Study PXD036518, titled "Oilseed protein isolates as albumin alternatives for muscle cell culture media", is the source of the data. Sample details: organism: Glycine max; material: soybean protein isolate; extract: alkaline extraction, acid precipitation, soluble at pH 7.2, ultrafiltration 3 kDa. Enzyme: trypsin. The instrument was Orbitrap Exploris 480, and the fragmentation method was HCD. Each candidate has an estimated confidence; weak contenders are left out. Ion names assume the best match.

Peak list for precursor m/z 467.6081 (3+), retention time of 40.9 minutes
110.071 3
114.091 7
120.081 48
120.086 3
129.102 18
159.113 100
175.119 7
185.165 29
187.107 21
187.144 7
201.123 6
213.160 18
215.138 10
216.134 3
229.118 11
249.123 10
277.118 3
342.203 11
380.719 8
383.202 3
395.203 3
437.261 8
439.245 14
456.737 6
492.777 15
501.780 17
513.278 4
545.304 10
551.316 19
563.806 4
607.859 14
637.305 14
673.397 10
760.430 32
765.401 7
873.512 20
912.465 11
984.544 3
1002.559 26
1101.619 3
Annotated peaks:
y1 175.12
y4 545.30
y5 673.40
y6 760.43
y6^2 380.72
y7 873.51
y7^2 437.26
y8 1002.56
y8^2 501.78
y9 1101.62
y9^2 551.32
y10^2 607.86
b2 187.11
y8-H2O 984.54
y8-H2O^2 492.78
a2 159.11
internal VI-CO 185.17
internal IS 201.12
internal VI 213.16
internal SK 216.13
internal VE 229.12
internal IVE 342.20
Candidate: SVIVEISKEQIR (almost certain)
Modified residues: none
Chemical formula: C61H109N17O20
Mass error: -0.7 ppm
Intensity explained: 69%
Backbone bonds with an ion: 8 of 11
Termini: one end was not made by the enzyme